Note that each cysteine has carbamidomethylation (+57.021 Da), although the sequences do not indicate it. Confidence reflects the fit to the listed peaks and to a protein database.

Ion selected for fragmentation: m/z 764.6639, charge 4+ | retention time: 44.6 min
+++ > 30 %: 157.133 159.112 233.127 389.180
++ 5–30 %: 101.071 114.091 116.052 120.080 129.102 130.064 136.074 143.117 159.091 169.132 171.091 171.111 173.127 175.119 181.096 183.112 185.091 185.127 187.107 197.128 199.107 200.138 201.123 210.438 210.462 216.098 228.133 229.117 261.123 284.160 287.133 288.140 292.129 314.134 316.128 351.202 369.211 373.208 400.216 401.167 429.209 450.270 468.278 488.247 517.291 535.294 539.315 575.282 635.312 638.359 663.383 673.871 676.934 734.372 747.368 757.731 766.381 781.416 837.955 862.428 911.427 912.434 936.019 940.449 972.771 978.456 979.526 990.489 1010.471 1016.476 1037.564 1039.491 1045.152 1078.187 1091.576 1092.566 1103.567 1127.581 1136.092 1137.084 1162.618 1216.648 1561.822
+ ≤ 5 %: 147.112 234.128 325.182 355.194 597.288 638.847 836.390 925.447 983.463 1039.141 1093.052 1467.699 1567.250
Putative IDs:
  AITTVAVEPTDSPVISQALAGEELKPGPHK (confidence 0.90)
Modifications: none
Elemental formula: C135H223N35O45
Calculated monoisotopic mass: 3054.6237 Da
Error: +0.9 ppm
Bond coverage: 13 of 29
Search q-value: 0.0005
Order not shown by the fragments: A1-I2, T3-E8, P9-D11, P13-V14, S16-Q17, G21-L24, P26-H29
Fragment ions: imm. Q at 101.071; y1-H2O at 129.102; y1 at 147.112; a2 at 157.133; b2 at 185.127; internal SPV at 284.160; internal SQA at 287.133; internal PTD at 314.134; b4-H2O at 369.211; internal TTVA at 373.208; internal ISQA at 400.216; b5-H2O at 468.278; y5 at 535.294; b6-H2O at 539.315; internal PTDSPV at 597.288; y12(2+) at 638.359; y6 at 663.383; y13(2+) at 673.871; y22(3+) at 757.731; y15(2+) at 781.416; y16(2+) at 837.955; y18(2+) at 936.019; y19(2+) at 979.526; y10 at 1091.576; y22-NH3(2+) at 1127.581; y22(2+) at 1136.092; y11 at 1162.618; y15 at 1561.822

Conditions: The enzyme used for digestion was trypsin. Acquisition instrument: Q Exactive HF-X.